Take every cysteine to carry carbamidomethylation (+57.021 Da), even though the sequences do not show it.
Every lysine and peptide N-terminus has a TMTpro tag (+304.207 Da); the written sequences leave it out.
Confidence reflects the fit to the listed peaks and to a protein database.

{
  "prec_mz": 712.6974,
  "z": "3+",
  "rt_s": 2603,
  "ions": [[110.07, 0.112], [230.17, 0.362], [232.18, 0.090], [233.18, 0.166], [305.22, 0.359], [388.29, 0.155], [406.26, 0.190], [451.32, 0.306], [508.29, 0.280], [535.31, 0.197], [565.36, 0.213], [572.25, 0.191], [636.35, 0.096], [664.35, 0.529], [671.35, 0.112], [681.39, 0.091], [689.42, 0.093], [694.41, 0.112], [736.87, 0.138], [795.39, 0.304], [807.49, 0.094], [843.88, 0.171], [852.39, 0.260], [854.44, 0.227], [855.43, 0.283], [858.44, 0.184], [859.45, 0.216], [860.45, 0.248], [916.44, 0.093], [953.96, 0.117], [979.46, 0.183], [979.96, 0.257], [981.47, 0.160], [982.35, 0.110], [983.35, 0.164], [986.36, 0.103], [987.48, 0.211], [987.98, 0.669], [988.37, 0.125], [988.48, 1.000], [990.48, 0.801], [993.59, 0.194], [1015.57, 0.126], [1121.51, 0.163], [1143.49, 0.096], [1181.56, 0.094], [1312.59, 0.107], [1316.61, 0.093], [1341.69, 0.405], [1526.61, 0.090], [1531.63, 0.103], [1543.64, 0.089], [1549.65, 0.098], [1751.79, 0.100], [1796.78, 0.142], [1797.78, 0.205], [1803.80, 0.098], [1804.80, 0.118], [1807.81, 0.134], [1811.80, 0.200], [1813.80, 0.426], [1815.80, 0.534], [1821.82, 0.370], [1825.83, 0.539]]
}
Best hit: TEEMPNDSVLENK with a sodium ion in place of a proton (+21.982 Da) (unlocalised) (confidence 0.90)
From protein: Nuclear autoantigenic sperm protein (NASP, P49321)
Species: Homo sapiens
Observed mass: 2135.070 Da
Annotated peaks: 305.22 (cleaved tag) | 406.26 (b1) | 451.32 (y1) | 535.31 (b2) | 565.36 (y2) | 636.35 (a3) | 664.35 (b3) | 671.35 (y9^2) | 694.41 (y3) | 736.87 (y10^2) | 795.39 (b4) | 807.49 (y4) | 988.48 (b6-18) | 993.59 (y6) | 1143.49 (b7) | 1341.69 (y9)

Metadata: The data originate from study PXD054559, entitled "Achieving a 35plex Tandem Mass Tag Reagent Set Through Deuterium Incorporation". Biological source: Homo sapiens. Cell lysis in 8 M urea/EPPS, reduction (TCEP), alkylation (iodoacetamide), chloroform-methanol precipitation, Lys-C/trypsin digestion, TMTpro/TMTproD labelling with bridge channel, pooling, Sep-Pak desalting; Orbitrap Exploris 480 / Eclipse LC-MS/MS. Recorded for this sample: material: cells. Protein cleavage by trypsin. The technique used to fragment the peptides was HCD.